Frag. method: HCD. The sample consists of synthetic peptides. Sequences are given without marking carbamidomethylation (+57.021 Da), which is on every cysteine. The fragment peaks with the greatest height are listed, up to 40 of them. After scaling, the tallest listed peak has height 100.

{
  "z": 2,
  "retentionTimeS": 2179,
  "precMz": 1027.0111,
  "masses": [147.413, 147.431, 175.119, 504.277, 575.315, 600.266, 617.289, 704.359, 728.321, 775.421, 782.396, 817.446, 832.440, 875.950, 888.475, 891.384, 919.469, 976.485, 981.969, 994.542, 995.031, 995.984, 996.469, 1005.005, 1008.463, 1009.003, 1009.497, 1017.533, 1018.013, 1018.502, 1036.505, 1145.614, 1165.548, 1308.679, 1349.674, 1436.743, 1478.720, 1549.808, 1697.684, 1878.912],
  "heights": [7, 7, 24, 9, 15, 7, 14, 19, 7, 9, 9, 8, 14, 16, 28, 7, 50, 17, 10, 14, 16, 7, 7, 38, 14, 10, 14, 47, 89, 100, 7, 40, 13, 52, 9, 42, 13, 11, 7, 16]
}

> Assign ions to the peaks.
y1 175.119
y4 504.277
y5 575.315
y6 704.359
y7 817.446
y8 888.475
y9 1017.533
y10 1145.614
y11 1308.679
y12 1436.743
y13 1549.808
y13++ 775.421
y14++ 832.440
y15++ 875.950
y16++ 919.469
y17++ 976.485
b6 617.289
b9 1036.505
b10 1165.548
b12 1349.674
b13 1478.720
b17 1878.912
b6-NH3 600.266
b7-NH3 728.321
b8-NH3 891.384
parent-H2O++ 1018.013
parent-NH3++ 1018.502

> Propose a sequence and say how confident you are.
TNSSNLQYKEALEATLDR
Probability correct: 99%

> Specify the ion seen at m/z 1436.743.
Identity of m/z 1436.743: y12 - the last 12 residues (QYKEALEATLDR), charge 1+.

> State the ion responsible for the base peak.
That peak, m/z 1018.502, is parent-NH3++: the whole peptide after loss of ammonia.